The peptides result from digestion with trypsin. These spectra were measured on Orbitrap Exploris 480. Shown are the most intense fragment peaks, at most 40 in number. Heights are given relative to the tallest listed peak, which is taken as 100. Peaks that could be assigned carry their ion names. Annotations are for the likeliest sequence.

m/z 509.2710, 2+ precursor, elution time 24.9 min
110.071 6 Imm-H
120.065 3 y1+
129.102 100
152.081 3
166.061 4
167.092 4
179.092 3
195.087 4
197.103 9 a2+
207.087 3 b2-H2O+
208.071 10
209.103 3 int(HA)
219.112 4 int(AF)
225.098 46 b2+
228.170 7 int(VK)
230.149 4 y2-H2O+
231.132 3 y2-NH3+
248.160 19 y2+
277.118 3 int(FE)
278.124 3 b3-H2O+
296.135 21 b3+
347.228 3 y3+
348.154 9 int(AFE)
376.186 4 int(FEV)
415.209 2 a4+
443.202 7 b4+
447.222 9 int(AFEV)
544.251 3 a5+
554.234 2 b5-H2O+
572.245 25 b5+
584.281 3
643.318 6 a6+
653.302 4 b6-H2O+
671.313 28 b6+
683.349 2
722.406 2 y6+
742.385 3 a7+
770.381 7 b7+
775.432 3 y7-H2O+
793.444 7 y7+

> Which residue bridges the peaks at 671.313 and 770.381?
A gap of 99.068 fits valine (V), residue mass 99.068.

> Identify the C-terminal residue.
Threonine, written T.

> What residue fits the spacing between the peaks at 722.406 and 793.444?
The two peaks differ by 71.038; this matches alanine (A), residue mass 71.037.

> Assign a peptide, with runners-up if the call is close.
SHAFEVVKT (firm)

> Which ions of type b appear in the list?
b2, b3, b4, b5, b6 and b7.

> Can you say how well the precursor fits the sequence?
Expected m/z 509.2718; deviation -1.6 ppm.